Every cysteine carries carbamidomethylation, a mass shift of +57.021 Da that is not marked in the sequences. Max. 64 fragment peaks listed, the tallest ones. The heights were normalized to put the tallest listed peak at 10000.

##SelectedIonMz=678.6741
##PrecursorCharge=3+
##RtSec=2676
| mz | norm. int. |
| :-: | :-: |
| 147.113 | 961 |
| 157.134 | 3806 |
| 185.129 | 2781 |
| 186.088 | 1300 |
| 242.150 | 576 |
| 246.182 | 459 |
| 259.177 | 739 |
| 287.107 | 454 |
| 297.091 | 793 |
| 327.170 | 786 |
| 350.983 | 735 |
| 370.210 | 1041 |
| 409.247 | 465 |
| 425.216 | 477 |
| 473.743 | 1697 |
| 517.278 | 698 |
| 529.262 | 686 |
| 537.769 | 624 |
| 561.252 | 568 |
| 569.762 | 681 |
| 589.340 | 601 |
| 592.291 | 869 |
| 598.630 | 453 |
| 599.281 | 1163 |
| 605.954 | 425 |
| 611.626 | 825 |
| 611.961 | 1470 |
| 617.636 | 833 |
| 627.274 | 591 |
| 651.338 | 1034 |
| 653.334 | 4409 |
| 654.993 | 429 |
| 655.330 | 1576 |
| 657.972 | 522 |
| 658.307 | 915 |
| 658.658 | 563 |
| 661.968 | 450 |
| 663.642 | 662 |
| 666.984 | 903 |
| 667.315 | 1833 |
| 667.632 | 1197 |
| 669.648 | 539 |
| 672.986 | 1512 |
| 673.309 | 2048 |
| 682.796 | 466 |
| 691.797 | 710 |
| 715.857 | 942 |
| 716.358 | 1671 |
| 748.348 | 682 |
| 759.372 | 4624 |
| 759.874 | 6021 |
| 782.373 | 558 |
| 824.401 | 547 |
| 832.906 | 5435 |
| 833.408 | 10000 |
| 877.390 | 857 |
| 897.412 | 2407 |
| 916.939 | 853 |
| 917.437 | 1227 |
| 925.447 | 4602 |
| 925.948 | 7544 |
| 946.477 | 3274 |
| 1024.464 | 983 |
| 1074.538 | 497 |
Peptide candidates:
1. ALGQFSENLQPHISSYSR (confidence 0.99)
Mods: none | Monoisotopic mass: 2032.9967 Da | Backbone bonds with an ion: 11 of 17 | From protein: Importin-4 (IPO4, Q8TEX9) | Position in protein: 417-434 | Organism: Homo sapiens | Measured neutral mass: 2033.000 Da
Annotated peaks: 833.408 = y14++ iso1; 925.948 = y16++ iso1; 759.874 = y13++ iso1; 832.906 = y14++; 759.372 = y13++; 925.447 = y16++; 157.134 = a2; 946.477 = y8; 185.129 = b2; 473.743 = y8++; 917.437 = y16-NH3++ iso1; 599.281 = y5; 370.210 = b4; 651.338 = y11++; 715.857 = y12++; 916.939 = y16-NH3++; 517.278 = b5; 529.262 = y9-NH3++; 537.769 = y9++; 242.150 = b3; 824.401 = y14-NH3++; 1074.538 = y9; 425.216 = y3; 654.993 = y17+++

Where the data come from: The sample analysed here came from Homo sapiens. Fragmented by HCD.